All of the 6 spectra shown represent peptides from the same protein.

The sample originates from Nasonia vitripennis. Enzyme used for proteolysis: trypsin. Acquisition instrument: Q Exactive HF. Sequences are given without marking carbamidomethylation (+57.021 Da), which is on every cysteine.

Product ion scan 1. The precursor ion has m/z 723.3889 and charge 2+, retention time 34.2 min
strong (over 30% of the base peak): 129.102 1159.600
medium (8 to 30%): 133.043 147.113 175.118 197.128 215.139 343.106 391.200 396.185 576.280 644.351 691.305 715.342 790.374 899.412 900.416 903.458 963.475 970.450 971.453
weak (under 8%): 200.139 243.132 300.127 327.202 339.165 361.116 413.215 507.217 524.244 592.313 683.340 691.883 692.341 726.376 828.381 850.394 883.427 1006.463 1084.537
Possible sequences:
- SAKPVIEETMNVK (prob. 0.99)
Annotated peaks: 129.102 [y1-18] | 147.113 [y1] | 592.313 [y5] | 644.351 [y11^2+] | 850.394 [y7] | 963.475 [y8] | 1159.600 [y10]
Another precursor seems to contribute: EACLAACLNEHR [z=2] - 175.118 [y1] | 361.116 [b3] | 828.381 [y6] | 899.412 [y7] | 970.450 [y8]

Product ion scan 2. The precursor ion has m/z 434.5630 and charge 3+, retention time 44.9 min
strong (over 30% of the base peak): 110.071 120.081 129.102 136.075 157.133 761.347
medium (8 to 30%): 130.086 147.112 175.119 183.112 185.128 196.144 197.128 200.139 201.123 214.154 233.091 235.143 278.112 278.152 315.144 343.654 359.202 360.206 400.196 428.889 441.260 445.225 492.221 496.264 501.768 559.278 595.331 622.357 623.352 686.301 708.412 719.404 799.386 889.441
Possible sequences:
- ALDIKGPDDVMK (prob. 0.99)
Annotated peaks: 129.102 [y1-18] | 130.086 [y1-17] | 147.112 [y1] | 157.133 [a2] | 185.128 [b2] | 278.152 [y2] | 428.889 [p-17^3+] | 445.225 [y8^2+] | 501.768 [y9^2+] | 559.278 [y10^2+] | 761.347 [y7] | 889.441 [y8]

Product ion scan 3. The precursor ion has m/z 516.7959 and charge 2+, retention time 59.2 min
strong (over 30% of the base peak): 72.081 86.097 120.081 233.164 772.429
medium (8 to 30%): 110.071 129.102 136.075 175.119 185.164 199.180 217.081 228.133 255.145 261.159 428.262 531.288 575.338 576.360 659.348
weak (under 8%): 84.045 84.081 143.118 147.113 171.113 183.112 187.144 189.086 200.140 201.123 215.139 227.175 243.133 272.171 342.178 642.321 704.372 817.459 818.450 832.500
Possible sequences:
- FLLQNIER (prob. 0.99)
Annotated peaks: 84.045 [imm(E-18)] | 86.097 [imm(L/I)] | 120.081 [imm(F)] | 175.119 [y1] | 199.180 [internal LL-28] | 200.140 [internal NI-28] | 215.139 [internal IE-28] | 227.175 [internal LL] | 228.133 [internal NI] | 233.164 [a2] | 243.133 [internal IE] | 261.159 [b2] | 531.288 [y4] | 642.321 [y5-17] | 659.348 [y5] | 772.429 [y6]

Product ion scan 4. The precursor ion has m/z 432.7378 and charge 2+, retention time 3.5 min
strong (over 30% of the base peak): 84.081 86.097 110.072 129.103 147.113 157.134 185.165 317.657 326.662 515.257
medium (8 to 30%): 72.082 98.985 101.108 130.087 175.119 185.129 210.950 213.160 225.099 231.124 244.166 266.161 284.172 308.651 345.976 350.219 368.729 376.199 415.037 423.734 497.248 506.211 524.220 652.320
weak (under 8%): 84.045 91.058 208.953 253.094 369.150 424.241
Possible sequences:
- LVHSGSHK (prob. 0.99)
Annotated peaks: 72.082 [imm(V)] | 84.081 [imm(K-17)] | 86.097 [imm(L/I)] | 101.108 [imm(K)] | 110.072 [imm(H)] | 129.103 [y1-18] | 130.087 [y1-17] | 147.113 [y1] | 185.165 [a2] | 213.160 [b2] | 225.099 [internal HS] | 266.161 [y2-18] | 284.172 [y2] | 317.657 [y6-18^2+] | 326.662 [y6^2+] | 350.219 [b3] | 369.150 [internal HSGS] | 376.199 [y7^2+] | 423.734 [p-18^2+] | 497.248 [y5-18] | 515.257 [y5] | 652.320 [y6]

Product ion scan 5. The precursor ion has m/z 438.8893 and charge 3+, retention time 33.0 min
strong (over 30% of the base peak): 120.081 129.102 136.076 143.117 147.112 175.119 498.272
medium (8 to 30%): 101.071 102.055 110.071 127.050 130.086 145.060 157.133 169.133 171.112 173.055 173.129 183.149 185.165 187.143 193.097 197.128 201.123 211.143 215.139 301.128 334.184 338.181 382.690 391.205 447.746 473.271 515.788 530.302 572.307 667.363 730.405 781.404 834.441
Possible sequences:
- GDFTLNHQNLR (prob. 0.99)
Annotated peaks: 101.071 [imm(Q)] | 110.071 [imm(H)] | 120.081 [imm(F)] | 145.060 [a2] | 173.055 [b2] | 175.119 [y1] | 334.184 [y5^2+] | 382.690 [y6-17^2+] | 391.205 [y6^2+] | 447.746 [y7^2+] | 498.272 [y8^2+] | 530.302 [y4] | 667.363 [y5] | 781.404 [y6]

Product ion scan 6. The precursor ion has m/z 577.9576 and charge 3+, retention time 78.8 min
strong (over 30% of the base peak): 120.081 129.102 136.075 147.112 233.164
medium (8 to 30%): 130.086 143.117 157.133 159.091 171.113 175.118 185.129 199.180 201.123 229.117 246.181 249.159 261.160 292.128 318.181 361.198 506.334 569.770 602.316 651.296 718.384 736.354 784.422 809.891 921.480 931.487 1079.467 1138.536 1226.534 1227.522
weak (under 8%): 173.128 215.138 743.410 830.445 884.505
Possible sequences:
- IFGLYGCHYDLFVK (prob. 0.99)
Annotated peaks: 120.081 [imm(F)] | 129.102 [y1-18] | 130.086 [y1-17] | 136.075 [imm(Y)] | 143.117 [internal GL-28] | 147.112 [y1] | 171.113 [internal GL] | 201.123 [internal DL-28] | 229.117 [internal DL] | 233.164 [a2] | 246.181 [y2] | 261.160 [b2] | 318.181 [b3] | 506.334 [y4] | 569.770 [y9^2+] | 651.296 [y10^2+] | 736.354 [y12^2+] | 784.422 [y6] | 809.891 [y13^2+] | 921.480 [y7] | 1138.536 [y9] | 1226.534 [b10]

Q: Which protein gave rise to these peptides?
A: Isoleucine--tRNA ligase, cytoplasmic (100119155, A0A7M7GD49).

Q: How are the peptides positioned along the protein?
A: ALDIKGPDDVMK (99-110), LVHSGSHK (387-394), FLLQNIER (663-670), SAKPVIEETMNVK (1054-1066), IFGLYGCHYDLFVK (1152-1165), GDFTLNHQNLR (1229-1239).

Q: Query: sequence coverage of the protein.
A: They cover 5% of the protein, 66 of its 1268 residues.